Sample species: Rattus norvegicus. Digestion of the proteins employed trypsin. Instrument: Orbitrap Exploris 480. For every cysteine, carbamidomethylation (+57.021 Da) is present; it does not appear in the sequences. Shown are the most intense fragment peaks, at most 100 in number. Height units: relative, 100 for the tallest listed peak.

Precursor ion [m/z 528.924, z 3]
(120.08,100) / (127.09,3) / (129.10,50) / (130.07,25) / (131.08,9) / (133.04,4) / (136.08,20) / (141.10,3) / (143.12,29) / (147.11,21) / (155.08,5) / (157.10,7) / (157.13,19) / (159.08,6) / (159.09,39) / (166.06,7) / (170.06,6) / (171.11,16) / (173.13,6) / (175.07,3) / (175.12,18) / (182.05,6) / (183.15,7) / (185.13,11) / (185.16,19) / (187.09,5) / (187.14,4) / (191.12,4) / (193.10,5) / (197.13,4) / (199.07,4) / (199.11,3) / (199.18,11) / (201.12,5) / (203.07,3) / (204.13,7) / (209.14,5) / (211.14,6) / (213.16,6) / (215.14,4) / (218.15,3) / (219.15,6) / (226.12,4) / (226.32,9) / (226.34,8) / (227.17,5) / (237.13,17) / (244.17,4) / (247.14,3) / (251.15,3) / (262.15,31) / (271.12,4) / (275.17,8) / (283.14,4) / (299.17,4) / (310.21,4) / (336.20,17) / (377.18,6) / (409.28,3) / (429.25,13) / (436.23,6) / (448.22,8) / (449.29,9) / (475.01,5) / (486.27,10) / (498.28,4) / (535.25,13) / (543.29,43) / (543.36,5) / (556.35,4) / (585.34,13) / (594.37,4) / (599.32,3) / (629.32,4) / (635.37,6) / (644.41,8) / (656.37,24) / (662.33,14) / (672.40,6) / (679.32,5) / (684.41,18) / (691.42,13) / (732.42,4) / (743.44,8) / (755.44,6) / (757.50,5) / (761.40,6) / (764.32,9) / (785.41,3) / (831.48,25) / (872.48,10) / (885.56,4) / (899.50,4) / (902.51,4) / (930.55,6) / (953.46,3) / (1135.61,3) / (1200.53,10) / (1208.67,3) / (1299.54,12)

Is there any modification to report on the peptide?
No modifications to list.

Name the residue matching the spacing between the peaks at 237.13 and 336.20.
Observed difference: 99.07. Matching residue: valine (V). Residue mass: 99.07.

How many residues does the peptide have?
Length: 13 residues.

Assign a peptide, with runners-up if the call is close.
#1 VHVLWWNDSADSR (almost certain, 99%)

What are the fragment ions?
[(159.09, "Imm-W"), (175.12, "y1"), (209.14, "a2"), (237.13, "b2"), (262.15, "y2"), (336.20, "b3"), (377.18, "y3"), (448.22, "y4"), (449.29, "b4"), (535.25, "y5"), (635.37, "b5"), (764.32, "y7")]
Likely also present: M[Oxidation]KPLVVFVLGGPGAGK, charge 3, m/z 529.31; its peaks: y1 147.11, y2 204.13, y3 275.17, y5 429.25, y6 486.27, y7 543.29, b5 585.34, y8 656.37, b6 684.41, y9 755.44, b7 831.48, y10 902.51, b8 930.55